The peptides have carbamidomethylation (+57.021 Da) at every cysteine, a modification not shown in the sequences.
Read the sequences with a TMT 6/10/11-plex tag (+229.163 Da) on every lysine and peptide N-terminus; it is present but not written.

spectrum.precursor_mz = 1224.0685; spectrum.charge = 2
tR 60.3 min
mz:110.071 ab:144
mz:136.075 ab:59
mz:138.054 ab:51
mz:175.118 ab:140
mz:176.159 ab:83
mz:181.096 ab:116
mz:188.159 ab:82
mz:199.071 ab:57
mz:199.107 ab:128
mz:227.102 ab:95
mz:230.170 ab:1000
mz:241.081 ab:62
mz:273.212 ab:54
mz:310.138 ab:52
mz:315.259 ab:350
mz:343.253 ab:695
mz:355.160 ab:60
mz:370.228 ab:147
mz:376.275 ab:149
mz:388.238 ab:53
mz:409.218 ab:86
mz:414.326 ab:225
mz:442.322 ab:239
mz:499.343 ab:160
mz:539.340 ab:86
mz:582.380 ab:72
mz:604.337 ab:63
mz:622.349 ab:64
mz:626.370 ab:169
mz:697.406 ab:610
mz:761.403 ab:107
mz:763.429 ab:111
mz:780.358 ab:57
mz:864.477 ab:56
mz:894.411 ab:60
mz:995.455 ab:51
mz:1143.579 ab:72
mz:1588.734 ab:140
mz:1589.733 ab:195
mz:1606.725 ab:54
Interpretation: LVGM[+15.9949]DPEQAS[+79.9663]VTNQNEYAR
Conf.: 0.85
Molecular formula: C96[13C]4H161N27[15N]O39PS
Theoretical neutral mass: 2446.1039 Da
Precursor mass error: +7.6 ppm
Matched intensity: 69%
Cleavages seen: 9 of 18
Protein: Palmitoyltransferase ZDHHC20 (ZDHHC20, Q5W0Z9)
Position in protein: 296-314
Measured neutral mass: 2446.122 Da
Residues whose order the peaks leave open: M4-D5, P6-V11, Q14-E16, Y17-A18
Peaks accounted for: 230.170 = intact tag, 343.253 = b(1), 697.406 = b(5)-CH4SO, 315.259 = a(1), 442.322 = b(2), 414.326 = a(2), 1589.733 = y(14)-H3PO4 iso1, 499.343 = b(3), 1588.734 = y(14)-H3PO4, 175.118 = y(1), 761.403 = b(5), 409.218 = y(3), 582.380 = b(4)-CH4SO, 355.160 = int PEQ, 894.411 = y(7), 136.075 = imm(Y), 780.358 = y(6), 995.455 = y(8)

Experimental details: Sample from Homo sapiens. Experimental condition: strain: KKU-100; material: biliary tract cancer cells; extract: IMAC phosphopeptide enrichment. The proteins had been digested by trypsin. Analysis was carried out on Q Exactive.